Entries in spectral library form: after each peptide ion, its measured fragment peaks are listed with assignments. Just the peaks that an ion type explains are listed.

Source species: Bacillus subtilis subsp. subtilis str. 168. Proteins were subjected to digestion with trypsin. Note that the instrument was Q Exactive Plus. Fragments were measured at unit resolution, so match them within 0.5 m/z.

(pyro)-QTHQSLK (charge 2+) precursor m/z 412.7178
mz=475.28 int=100 [y(4)]; mz=350.25 int=80 [b(3)]; mz=347.27 int=74 [y(3)]; mz=478.25 int=66 [b(4)]; mz=565.19 int=52 [b(5)];
mz=147.13 int=41 [y(1)]; mz=612.34 int=34 [y(5)]; mz=322.27 int=26 [a(3)]; mz=476.31 int=26 [y(4) isotope]; mz=260.10 int=22 [y(2)];
mz=450.23 int=15 [a(4)]; mz=479.35 int=14 [b(4) isotope]; mz=613.45 int=13 [y(5) isotope]; mz=566.37 int=11 [b(5) isotope]; mz=242.19 int=6 [y(2)-H2O];
mz=213.15 int=2 [b(2)]
Certainty: almost certain

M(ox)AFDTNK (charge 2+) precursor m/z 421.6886
mz=624.35 int=100 [y(5)]; mz=477.22 int=51 [y(4)]; mz=362.22 int=43 [y(3)]; mz=218.99 int=26 [b(2)]; mz=191.08 int=24 [a(2)];
mz=625.34 int=17 [y(5) isotope]; mz=695.35 int=14 [y(6)]; mz=366.28 int=12 [b(3)]; mz=481.04 int=10 [b(4)]; mz=261.25 int=7 [y(2)];
mz=478.35 int=5 [y(4) isotope]
Certainty: almost certain

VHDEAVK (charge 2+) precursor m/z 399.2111
mz=349.88 int=100 [y(6)²⁺]; mz=561.36 int=43 [y(5)]; mz=237.13 int=26 [b(2)]; mz=651.42 int=13 [b(6)]; mz=552.34 int=11 [b(5)];
mz=209.10 int=9 [a(2)]; mz=562.45 int=8 [y(5) isotope]; mz=446.30 int=7 [y(4)]; mz=147.16 int=6 [y(1)]; mz=317.23 int=5 [y(3)];
mz=130.11 int=4 [y(1)-NH3]; mz=352.27 int=4 [b(3)]; mz=698.43 int=3 [y(6)]; mz=553.30 int=3 [b(5) isotope]; mz=652.37 int=2 [b(6) isotope];
mz=481.34 int=2 [b(4)]
Certainty: almost certain

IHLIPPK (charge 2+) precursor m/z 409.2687
mz=352.90 int=100 [y(6)²⁺]; mz=341.20 int=99 [y(3)]; mz=251.11 int=84 [b(2)]; mz=567.29 int=63 [y(5)]; mz=364.28 int=59 [b(3)];
mz=477.25 int=32 [b(4)]; mz=454.25 int=20 [y(4)]; mz=568.36 int=14 [y(5) isotope]; mz=653.41 int=12 [b(6)-H2O]; mz=223.20 int=10 [a(2)];
mz=574.37 int=10 [b(5)]; mz=130.08 int=8 [y(1)-NH3]; mz=147.08 int=8 [y(1)]; mz=244.25 int=6 [y(2)]; mz=455.39 int=6 [y(4) isotope];
mz=129.05 int=5 [y(1)-H2O]; mz=478.14 int=5 [b(4) isotope]; mz=654.40 int=5 [b(6)-H2O isotope]; mz=704.53 int=3 [y(6)]; mz=226.10 int=2 [y(2)-H2O]
Certainty: almost certain